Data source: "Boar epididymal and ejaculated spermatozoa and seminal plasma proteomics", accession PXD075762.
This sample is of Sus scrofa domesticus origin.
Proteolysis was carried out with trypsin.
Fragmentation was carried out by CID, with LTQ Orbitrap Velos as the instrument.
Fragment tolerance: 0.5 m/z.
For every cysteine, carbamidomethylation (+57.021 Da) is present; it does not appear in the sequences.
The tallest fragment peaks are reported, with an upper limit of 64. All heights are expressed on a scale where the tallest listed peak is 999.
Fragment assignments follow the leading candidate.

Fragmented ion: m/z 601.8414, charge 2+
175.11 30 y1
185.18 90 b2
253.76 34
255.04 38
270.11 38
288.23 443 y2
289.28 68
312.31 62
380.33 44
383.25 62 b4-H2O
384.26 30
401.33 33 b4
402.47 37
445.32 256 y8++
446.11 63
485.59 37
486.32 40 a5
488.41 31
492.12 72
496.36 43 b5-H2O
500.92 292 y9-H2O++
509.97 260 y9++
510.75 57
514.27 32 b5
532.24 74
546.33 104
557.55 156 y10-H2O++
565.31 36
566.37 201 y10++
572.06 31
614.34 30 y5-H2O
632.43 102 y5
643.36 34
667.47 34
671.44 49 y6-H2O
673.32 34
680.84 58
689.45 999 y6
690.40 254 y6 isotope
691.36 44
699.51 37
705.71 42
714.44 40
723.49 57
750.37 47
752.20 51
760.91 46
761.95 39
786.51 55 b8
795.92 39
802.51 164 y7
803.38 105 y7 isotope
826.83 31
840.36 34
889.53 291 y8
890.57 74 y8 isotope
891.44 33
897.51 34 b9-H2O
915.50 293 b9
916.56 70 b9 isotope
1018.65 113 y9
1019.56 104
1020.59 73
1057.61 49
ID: AIESLGSKEIR (almost certain)
Modifications: none
Chemical formula: C51H91N15O18
Monoisotopic mass: 1201.6667 Da
Explained intensity: 72%
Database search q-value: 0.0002
Residues the ladder does not order: S7-K8